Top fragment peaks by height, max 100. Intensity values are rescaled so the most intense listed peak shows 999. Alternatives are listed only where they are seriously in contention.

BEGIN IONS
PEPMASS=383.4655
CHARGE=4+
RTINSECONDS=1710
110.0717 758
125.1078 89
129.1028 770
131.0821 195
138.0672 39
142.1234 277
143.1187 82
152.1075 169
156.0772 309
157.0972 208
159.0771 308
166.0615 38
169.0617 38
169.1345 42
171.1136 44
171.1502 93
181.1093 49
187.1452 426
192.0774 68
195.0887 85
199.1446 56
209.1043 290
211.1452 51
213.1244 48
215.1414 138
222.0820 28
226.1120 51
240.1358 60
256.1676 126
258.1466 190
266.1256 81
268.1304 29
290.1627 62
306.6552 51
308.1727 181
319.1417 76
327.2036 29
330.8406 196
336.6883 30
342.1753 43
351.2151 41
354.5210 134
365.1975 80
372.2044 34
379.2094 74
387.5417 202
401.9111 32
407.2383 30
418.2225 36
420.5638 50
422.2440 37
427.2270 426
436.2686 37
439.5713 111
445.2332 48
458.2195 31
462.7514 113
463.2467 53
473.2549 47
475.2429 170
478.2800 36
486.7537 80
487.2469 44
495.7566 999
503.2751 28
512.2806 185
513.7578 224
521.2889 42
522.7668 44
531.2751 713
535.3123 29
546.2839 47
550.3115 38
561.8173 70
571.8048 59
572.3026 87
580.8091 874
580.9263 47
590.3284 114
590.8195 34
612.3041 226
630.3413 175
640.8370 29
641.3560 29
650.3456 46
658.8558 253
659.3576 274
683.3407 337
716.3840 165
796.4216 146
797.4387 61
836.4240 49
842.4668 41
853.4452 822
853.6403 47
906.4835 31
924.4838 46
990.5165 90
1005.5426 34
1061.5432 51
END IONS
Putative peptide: LTGVVAHGLAHRYH
Probability: 0.99
Other candidates: -
Monoisotopic mass: 1529.8215 Da
Mass error: +7.4 ppm
Explained intensity: 78%
Protein match: Hemoglobin subunit beta-1-like (LOC110078124, A0A6J0TGC1)
Location: 134-147
Taxon: Pogona vitticeps
Residues whose order the peaks leave open: none
Peak annotations: immonium H = 110.0717; int. GV-CO = 129.1028; int. TG-CO = 131.0821; y1-H2O = 138.0672; int. VA-CO = 143.1187; y1 = 156.0772; int. GV = 157.0972; int. TG = 159.0771; int. VA = 171.1136; int. VV-CO = 171.1502; int. AH-CO = 181.1093; a2 = 187.1452; int. HG = 195.0887; int. VV = 199.1446; int. AH = 209.1043; b2 = 215.1414; int. TGV-H2O = 240.1358; int. GVV = 256.1676; int. TGV = 258.1466; int. AHG = 266.1256; y4^2 = 306.6552; int. VAH = 308.1727; y2 = 319.1417; int. GVVA = 327.2036; y8^3 = 330.8406; y5^2 = 342.1753; y9^3 = 354.5210; int. VAHG = 365.1975; p-NH3^4 = 379.2094; y10^3 = 387.5417; y11^3 = 420.5638; y7^2 = 427.2270; y12^3 = 439.5713; y3-NH3 = 458.2195; y13^3 = 473.2549; y3 = 475.2429; y8-NH3^2 = 487.2469; y8^2 = 495.7566; y9-NH3^2 = 522.7668; y9^2 = 531.2751; y10^2 = 580.8091; y4 = 612.3041; y11^2 = 630.3413; y12-NH3^2 = 650.3456; y12^2 = 658.8558; y12^2 13C = 659.3576; y5 = 683.3407; y6 = 796.4216; y7-NH3 = 836.4240; y7 = 853.4452; y9 = 1061.5432

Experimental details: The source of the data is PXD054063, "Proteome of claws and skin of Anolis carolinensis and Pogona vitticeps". Organisms in this study: Anolis carolinensis and Pogona vitticeps. Recorded for this sample: material: back skin. The peptides come from proteins digested with trypsin. Which instrument and fragmentation? Orbitrap Exploris 480 and HCD.